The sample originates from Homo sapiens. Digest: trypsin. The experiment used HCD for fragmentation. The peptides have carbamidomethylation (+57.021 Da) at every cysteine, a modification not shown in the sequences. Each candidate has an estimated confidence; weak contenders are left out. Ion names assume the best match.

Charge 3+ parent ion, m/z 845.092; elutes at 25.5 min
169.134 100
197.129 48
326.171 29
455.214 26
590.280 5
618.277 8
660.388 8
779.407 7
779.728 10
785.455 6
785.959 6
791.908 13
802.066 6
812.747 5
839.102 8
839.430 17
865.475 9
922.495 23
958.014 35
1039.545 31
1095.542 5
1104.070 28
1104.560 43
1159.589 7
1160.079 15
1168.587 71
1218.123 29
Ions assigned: 169.134 (a(2)), 197.129 (b(2)), 326.171 (b(3)), 455.214 (b(4)), 590.280 (a(5)), 618.277 (b(5)), 660.388 (y(12)++), 785.455 (y(14)++), 785.959 (y(14)++ iso1), 865.475 (y(15)++), 922.495 (y(16)++), 958.014 (y(17)++), 1039.545 (y(18)++), 1104.070 (y(19)++), 1159.589 (y(20)-H2O++), 1160.079 (y(20)-NH3++), 1168.587 (y(20)++), 1218.123 (y(21)++)
Likeliest peptide: PVEEYANCHLARAPNHAVVTRK selected as M+1, good, 90%
Share of listed intensity explained: 81%; Bonds covered: 9 of 21; Source protein: Serotransferrin (TF, P02787); Species: Homo sapiens